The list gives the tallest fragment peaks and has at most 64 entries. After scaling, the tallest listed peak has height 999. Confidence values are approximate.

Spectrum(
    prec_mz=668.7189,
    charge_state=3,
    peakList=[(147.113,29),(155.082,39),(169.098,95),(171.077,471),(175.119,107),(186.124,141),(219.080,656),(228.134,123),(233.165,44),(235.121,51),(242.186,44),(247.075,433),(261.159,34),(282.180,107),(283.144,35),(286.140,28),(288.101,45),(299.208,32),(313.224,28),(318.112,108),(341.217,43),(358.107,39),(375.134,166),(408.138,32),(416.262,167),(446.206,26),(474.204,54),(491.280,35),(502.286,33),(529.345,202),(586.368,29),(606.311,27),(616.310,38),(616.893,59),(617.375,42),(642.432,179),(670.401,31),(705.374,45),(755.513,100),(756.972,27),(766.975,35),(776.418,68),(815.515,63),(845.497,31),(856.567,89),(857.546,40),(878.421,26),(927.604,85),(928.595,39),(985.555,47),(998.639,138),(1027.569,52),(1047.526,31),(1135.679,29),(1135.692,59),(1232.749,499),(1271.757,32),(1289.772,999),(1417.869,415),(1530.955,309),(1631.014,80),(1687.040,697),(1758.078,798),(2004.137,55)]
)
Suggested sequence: DMAGVLK(+57.02)PHAATLLIGAIR - uncertain; DMAGVLKPH(+57.02)AATLLIGAIR - outside chance
These differ only in where the modification sits.
Measured neutral mass: 2003.135 Da
Fragment ions, taking the likeliest candidate: 175.119 -> y1+; 219.080 -> a2+; 228.134 -> internal AGV; 235.121 -> internal PH; 247.075 -> b2+; 299.208 -> internal LK(+57.02); 318.112 -> b3+; 341.217 -> internal AGVL; 375.134 -> b4+; 416.262 -> y4+; 446.206 -> a5+; 474.204 -> b5+; 529.345 -> y5+; 616.310 -> b12-H2O++; 642.432 -> y6+; 755.513 -> y7+; 756.972 -> y14-H2O++; 815.515 -> y15++; 856.567 -> y8+; 927.604 -> y9+; 998.639 -> y10+; 1135.692 -> y11+; 1232.749 -> y12+; 1417.869 -> y13+; 1530.955 -> y14+; 1687.040 -> y16+; 1758.078 -> y17+; 2004.137 -> prec+

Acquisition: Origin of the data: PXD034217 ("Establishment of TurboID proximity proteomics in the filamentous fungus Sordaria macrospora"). Taxonomy: Sordaria macrospora. Experimental condition: material: mycelium; medium: Sordaria Westergaard's medium with 50 nM biotin and 40 mg/L arginine; time: 4 days growth; treatment: biotin boost 10 µM, 30 min; extract: biotin affinity purification (Strep-Tactin). Proteins were subjected to digestion with trypsin. The instrument was Q Exactive HF. The peak lists were processed by MaxQuant, which moves fragments of known charge to their 1+ m/z.